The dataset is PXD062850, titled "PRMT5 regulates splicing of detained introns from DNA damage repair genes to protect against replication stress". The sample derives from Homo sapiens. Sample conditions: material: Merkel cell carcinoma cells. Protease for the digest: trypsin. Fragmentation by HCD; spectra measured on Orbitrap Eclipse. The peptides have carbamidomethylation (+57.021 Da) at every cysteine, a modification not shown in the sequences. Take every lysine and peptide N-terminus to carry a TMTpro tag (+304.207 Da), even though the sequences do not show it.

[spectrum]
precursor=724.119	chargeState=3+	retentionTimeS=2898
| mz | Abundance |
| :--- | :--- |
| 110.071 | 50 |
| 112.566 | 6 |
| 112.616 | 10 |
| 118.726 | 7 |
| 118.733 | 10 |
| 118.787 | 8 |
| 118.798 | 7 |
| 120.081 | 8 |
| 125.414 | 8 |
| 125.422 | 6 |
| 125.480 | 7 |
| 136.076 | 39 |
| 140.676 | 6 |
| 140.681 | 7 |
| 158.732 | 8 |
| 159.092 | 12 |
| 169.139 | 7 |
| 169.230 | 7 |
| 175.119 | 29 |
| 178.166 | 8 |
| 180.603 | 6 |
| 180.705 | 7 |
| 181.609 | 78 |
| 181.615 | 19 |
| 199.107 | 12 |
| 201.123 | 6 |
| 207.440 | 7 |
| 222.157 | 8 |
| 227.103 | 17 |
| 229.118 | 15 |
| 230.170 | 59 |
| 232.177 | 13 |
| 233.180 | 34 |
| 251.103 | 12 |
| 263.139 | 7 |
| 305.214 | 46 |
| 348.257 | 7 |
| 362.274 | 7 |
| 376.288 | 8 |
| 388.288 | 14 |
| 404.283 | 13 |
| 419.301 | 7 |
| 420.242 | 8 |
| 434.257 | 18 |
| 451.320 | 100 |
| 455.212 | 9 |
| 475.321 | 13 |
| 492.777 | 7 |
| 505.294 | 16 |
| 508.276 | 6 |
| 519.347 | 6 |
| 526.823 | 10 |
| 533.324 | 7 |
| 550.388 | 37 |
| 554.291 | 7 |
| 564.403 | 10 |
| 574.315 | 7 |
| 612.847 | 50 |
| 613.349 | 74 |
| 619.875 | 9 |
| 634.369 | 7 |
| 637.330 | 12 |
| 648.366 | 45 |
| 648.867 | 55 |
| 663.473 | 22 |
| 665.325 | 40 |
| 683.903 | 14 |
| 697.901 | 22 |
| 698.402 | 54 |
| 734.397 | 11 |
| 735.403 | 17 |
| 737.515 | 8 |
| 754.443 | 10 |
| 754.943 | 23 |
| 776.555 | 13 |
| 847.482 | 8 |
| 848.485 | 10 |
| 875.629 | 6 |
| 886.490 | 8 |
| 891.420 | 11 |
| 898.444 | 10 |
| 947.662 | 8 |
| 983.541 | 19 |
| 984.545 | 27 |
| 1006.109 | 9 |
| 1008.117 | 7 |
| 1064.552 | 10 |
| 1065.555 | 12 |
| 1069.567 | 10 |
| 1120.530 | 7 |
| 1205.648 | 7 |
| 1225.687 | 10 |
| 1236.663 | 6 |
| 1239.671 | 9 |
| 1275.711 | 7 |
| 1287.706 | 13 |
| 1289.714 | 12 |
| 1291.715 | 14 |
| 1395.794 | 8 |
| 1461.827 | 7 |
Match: KWEGDAVLIVK
Reliability: 0.99
Mods: only the fixed ones | Elemental formula: C83[13C]21H171N17[15N]6O25 | Intensity explained: 31% | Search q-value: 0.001 | Source protein: DNA repair and recombination protein RAD54B (RAD54B, Q9Y620) | Position in protein: 140-150 | Taxon: Homo sapiens | Stretches of unproven order: W2-E3, G4-D5
Ions assigned:
| m/z | ion |
|---|---|
| 159.092 | imm W |
| 305.214 | whole tag |
| 451.320 | y(1) |
| 526.823 | b(3)^2 |
| 550.388 | y(2) |
| 612.847 | b(5)^2 |
| 613.349 | b(5)^2 M+1 |
| 648.366 | b(6)^2 |
| 648.867 | b(6)^2 M+1 |
| 663.473 | y(3) |
| 697.901 | b(7)^2 |
| 737.515 | b(1) |
| 754.443 | b(8)^2 |
| 776.555 | y(4) |
| 875.629 | y(5) |